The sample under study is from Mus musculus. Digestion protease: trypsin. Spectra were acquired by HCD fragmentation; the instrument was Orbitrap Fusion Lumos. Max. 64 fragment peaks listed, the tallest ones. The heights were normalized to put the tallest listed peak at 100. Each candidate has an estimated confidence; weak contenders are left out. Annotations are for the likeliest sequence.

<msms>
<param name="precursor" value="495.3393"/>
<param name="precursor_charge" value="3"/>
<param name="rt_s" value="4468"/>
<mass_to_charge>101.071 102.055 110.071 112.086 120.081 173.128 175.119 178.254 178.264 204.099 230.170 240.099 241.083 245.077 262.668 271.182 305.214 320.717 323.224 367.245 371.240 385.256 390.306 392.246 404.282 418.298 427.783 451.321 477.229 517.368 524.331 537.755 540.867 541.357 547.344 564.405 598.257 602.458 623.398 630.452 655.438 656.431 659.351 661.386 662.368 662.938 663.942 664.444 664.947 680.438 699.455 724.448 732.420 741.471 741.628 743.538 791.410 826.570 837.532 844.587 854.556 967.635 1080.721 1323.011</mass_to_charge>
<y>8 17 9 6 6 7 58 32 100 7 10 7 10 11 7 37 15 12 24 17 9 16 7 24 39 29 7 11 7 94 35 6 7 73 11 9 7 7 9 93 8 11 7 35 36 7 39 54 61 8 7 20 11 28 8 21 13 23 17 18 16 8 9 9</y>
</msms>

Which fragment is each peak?
175.119 = y1 +R | 541.357 = y4 +PLR | 271.182 = y4++ | 320.717 = y5++ +V | 741.471 = y6 +T | 371.240 = y6++ | 854.556 = y7 +L | 427.783 = y7++ | 967.635 = y8 +I | 1080.721 = y9 +L | 540.867 = y9++ | 404.282 = b1 +[TMTpro]-V | 517.368 = b2 +L | 630.452 = b3 +I | 743.538 = b4 +L | 844.587 = b5 +T | 524.331 = y4-NH3 | 262.668 = y4-NH3++ | 623.398 = y5-NH3 | 724.448 = y6-NH3 | 837.532 = y7-NH3 | 826.570 = b5-H2O | 602.458 = a3 | 367.245 = int(PLR) | 112.086 = Imm-R-NH3 | 305.214 = tag ion

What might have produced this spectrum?
  [TMTpro]-VLILTVPLRR - 99%

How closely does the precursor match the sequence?
Theory gives m/z 495.3384; the error is then +1.8 ppm.

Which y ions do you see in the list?
y1, y4, y5, y6, y7, y8 and y9.